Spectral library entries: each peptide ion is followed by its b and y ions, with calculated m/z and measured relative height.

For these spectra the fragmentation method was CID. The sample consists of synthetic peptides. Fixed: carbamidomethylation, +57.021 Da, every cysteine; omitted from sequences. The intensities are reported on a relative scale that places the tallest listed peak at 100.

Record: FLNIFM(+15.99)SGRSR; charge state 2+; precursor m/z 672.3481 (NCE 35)
261.160	27	b2
262.151	22	y2
281.656	3	y5(2+)
355.174	10	y6(2+)
375.203	100	b3
418.252	10	y3
428.708	11	y7(2+)
475.274	15	y4
485.250	24	y8(2+)
488.287	37	b4
542.272	41	y9(2+)
562.306	41	y5
585.292	20	b10(2+)
598.814	32	y10(2+)
635.355	59	b5
709.341	10	y6
782.391	12	b6
856.409	27	y7
869.423	8	b7
926.444	3	b8
969.493	8	y8
1082.545	23	b9
1083.536	21	y9
1169.577	35	b10
1196.620	20	y10

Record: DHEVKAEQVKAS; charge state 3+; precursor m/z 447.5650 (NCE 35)
153.095	1	y3(2+)
177.087	9	y2
241.106	1	b4(2+)
253.093	71	b2
266.658	1	y5(2+)
305.153	11	b5(2+)
305.182	11	y3
340.672	4	b6(2+)
366.698	4	y7(2+)
382.136	25	b3
404.250	11	y4
405.193	9	b7(2+)
430.745	10	y8(2+)
469.222	4	b8(2+)
480.280	43	y9(2+)
481.204	20	b4
518.757	18	b9(2+)
532.309	16	y5
544.801	100	y10(2+)
582.804	21	b10(2+)
609.299	18	b5
613.330	1	y11(2+)
618.323	14	b11(2+)
661.352	5	y6
680.336	2	b6
732.389	7	y7
809.379	1	b7
860.484	1	y8
937.437	1	b8
1036.506	4	b9
1164.601	1	b10

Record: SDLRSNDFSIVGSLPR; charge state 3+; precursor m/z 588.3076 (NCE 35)
175.119	1	y1
193.132	1	y3(2+)
203.066	1	b2
265.158	1	y5(2+)
272.172	10	y2
280.145	1	b5(2+)
314.692	8	y6(2+)
316.150	2	b3
337.167	1	b6(2+)
371.235	4	y7(2+)
385.256	8	y3
394.680	1	b7(2+)
414.751	2	y8(2+)
468.215	4	b8(2+)
472.251	20	b4
472.288	20	y4
488.285	4	y9(2+)
529.309	97	y5
559.283	73	b5
568.273	41	b10(2+)
617.807	100	b11(2+)
628.378	48	y6
646.318	16	b12(2+)
646.336	16	y12(2+)
673.326	2	b6
689.833	10	b13(2+)
724.386	2	y13(2+)
741.462	3	y7
746.376	11	b14(2+)
788.353	4	b7
794.902	3	b15(2+)
828.494	6	y8
935.422	3	b8
975.562	2	y9
1022.454	5	b9
1090.589	1	y10
1135.538	10	b10

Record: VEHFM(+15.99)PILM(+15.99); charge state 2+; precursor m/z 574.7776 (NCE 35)
166.053	12	y1
229.118	6	b2
257.126	1	b4(2+)
279.137	52	y2
366.177	3	b3
379.171	2	b6(2+)
392.221	2	y3
435.713	4	b7(2+)
460.722	2	y7(2+)
489.274	100	y4
492.255	17	b8(2+)
513.246	5	b4
525.243	1	y8(2+)
636.310	3	y5
660.281	83	b5
757.334	2	b6
783.378	2	y6
870.418	75	b7
920.437	3	y7
983.502	84	b8
1049.479	1	y8

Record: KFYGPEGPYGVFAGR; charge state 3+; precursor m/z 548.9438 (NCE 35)
175.119	1	y1
220.121	1	b3(2+)
225.627	7	y4(2+)
232.140	11	y2
275.161	6	y5(2+)
276.171	3	b2
297.158	1	b5(2+)
303.178	26	y3
361.679	1	b6(2+)
385.203	1	y7(2+)
390.190	2	b7(2+)
433.730	32	y8(2+)
439.234	14	b3
450.246	100	y4
462.240	16	y9(2+)
496.255	8	b4
520.248	26	b9(2+)
526.762	1	y10(2+)
548.759	1	b10(2+)
575.288	6	y11(2+)
593.308	1	b5
598.293	92	b11(2+)
603.799	17	y12(2+)
606.336	33	y6
671.827	27	b12(2+)
685.330	10	y13(2+)
707.346	11	b13(2+)
722.351	13	b6
735.856	2	b14(2+)
758.865	1	y14(2+)
769.399	5	y7
779.372	13	b7
866.452	2	y8
876.425	1	b8
923.473	2	y9
1039.488	5	b9
1096.510	5	b10
1195.578	3	b11

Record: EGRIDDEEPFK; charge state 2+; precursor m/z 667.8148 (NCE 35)
286.145	1	b5(2+)
294.181	9	y2
325.163	2	y5(2+)
343.172	4	b3
382.677	1	y6(2+)
391.234	59	y3
408.180	1	b7(2+)
440.190	1	y7(2+)
456.257	2	b4
472.701	1	b8(2+)
520.277	20	y4
521.228	9	b9(2+)
571.283	26	b5
594.762	6	b10(2+)
603.293	51	y10(2+)
649.319	85	y5
686.310	82	b6
764.346	21	y6
815.353	41	b7
879.373	5	y7
944.396	100	b8
992.457	6	y8
1041.448	4	b9
1188.517	25	b10
1205.580	2	y10

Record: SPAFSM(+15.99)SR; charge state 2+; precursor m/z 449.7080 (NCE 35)
175.119	2	y1
185.092	26	b2
256.129	36	b3
262.151	7	y2
322.147	4	y5(2+)
357.666	19	y6(2+)
403.198	29	b4
406.192	58	y7(2+)
409.186	15	y3
490.230	4	b5
496.218	100	y4
637.265	2	b6
643.287	73	y5
714.324	66	y6
724.297	1	b7
811.377	1	y7

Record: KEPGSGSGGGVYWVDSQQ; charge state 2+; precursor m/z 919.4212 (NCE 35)
258.145	2	b2
275.135	2	y2
355.198	1	b3
362.167	7	y3
379.177	1	b9(2+)
412.219	6	b4
457.222	1	b11(2+)
477.194	15	y4
499.251	6	b5
556.273	4	b6
576.262	19	y5
631.794	3	b13(2+)
643.305	10	b7
681.328	9	b14(2+)
700.326	9	b8
738.841	14	b15(2+)
757.348	10	b9
762.342	49	y6
782.357	12	b16(2+)
814.369	7	b10
846.387	100	b17(2+)
913.437	8	b11
925.405	4	y7
1024.473	2	y8
1076.501	81	b12
1081.495	3	y9
1138.516	5	y10
1195.538	8	y11
1262.580	58	b13
1282.570	3	y12
1339.591	7	y13
1361.648	75	b14
1426.623	3	y14
1476.675	28	b15
1483.645	1	y15
1563.707	19	b16
1580.698	44	y16
1691.766	5	b17
1709.740	1	y17